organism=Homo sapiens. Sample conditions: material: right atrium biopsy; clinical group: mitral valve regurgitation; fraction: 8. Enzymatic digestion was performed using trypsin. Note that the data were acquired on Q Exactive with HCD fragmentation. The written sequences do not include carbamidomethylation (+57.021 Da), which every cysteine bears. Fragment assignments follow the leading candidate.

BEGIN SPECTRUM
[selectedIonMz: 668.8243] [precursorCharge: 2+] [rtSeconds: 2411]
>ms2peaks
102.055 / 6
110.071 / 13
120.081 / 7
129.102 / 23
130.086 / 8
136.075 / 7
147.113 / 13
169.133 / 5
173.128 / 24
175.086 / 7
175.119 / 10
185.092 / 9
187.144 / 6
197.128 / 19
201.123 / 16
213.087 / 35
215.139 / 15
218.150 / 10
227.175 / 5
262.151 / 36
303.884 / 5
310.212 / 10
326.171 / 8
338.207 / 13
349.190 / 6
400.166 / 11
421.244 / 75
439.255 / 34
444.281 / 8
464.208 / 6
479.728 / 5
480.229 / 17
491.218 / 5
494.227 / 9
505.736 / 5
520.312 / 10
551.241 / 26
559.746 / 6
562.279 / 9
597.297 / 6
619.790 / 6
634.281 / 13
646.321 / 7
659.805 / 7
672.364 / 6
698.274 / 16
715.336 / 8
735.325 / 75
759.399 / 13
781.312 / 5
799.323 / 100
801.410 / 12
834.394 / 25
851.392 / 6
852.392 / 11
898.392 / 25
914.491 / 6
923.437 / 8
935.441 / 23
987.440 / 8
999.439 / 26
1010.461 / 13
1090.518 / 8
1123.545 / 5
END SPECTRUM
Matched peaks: y1 175.119; y2 262.151; y4 464.208; y5 551.241; y6 698.274; y7 799.323; y7(2+) 400.166; y8 898.392; y9 999.439; b3 338.207; b4 439.255; y6-CH4SO 634.281; y7-CH4SO 735.325; y7-H2O 781.312; y8-CH4SO 834.394; y9-CH4SO 935.441; y9-H2O(2+) 491.218; b4-H2O 421.244; b5-H2O 520.312; a2 197.128; a3 310.212; internal TV-CO 173.128; internal IT-CO 187.144; internal TV 201.123; internal IT 215.139; internal LI 227.175
Matches:
1. (pyro)-QLITVTM(ox)SSDSR - 99%
Modifications: cyclisation to pyroglutamate on the N-terminus and oxidation on M7; Precursor error: +0.0 ppm; Explained intensity: 64%; Bonds covered: 8 of 11; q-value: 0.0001; From protein: Pyruvate dehydrogenase protein X component, mitochondrial (PDHX, O00330); Protein positions: 465-476; Species: Homo sapiens; Order not fixed by the main ion series: Q1-I3, S9-D10